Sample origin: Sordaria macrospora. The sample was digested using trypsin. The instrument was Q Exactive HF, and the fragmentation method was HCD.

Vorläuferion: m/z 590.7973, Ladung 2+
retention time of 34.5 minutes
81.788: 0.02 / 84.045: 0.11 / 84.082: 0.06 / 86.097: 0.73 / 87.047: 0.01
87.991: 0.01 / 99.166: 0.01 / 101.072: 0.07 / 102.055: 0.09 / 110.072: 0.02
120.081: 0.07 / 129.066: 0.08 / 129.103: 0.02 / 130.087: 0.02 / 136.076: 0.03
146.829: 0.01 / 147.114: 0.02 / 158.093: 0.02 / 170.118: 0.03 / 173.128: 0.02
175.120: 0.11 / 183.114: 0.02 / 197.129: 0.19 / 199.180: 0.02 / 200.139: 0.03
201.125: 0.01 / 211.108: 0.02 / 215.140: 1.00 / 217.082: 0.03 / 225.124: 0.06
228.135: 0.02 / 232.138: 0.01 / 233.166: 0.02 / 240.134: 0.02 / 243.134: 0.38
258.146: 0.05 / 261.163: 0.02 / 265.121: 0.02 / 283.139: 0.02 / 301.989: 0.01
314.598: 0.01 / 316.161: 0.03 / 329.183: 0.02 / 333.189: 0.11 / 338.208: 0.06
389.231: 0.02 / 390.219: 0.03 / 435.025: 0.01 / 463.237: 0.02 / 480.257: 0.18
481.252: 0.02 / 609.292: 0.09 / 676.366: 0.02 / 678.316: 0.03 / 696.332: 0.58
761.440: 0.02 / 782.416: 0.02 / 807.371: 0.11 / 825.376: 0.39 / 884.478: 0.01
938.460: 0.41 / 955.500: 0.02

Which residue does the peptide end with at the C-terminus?
Arginine, R.

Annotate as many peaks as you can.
[(175.120, "y1 +R"), (333.189, "y3 +GT"), (480.257, "y4 +F"), (696.332, "y6 +SE"), (825.376, "y7 +E"), (938.460, "y8 +L"), (243.134, "b2 +EI"), (158.093, "y1-NH3"), (316.161, "y3-NH3"), (678.316, "y6-H2O"), (807.371, "y7-H2O"), (225.124, "b2-H2O"), (338.208, "b3-H2O"), (102.055, "a1"), (215.140, "a2"), (217.082, "int. ES"), (84.045, "Imm-E-H2O"), (86.097, "Imm-L/I"), (120.081, "Imm-F")]

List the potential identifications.
EILESEFGTR 0.99

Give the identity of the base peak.
m/z 215.140, ion a2, the first 2 residues (EI), charge 1+, minus CO.

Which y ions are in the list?
y1, y3, y4, y6, y7 and y8.